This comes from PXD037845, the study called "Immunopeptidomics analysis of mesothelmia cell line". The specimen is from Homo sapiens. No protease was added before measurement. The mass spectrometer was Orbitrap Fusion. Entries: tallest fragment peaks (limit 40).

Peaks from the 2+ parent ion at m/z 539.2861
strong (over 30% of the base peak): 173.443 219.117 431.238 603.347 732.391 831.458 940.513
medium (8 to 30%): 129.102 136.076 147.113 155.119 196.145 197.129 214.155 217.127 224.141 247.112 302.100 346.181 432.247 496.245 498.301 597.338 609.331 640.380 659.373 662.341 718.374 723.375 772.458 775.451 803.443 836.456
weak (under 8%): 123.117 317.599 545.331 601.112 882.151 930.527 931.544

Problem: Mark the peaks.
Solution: 603.347 y5 | 732.391 y6 | 831.458 y7 | 930.527 y8 | 247.112 b2 | 346.181 b3 | 498.301 y4-H2O | 219.117 a2

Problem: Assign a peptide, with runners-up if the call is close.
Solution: M[Oxidation]VVESVERI
Posterior probability: 0.99
Likely co-fragmented peptide: QIINITM[Oxidation]TK [z=2] - 147.113 y1 | 496.245 y4 | 609.331 y5 | 723.375 y6 | 836.456 y7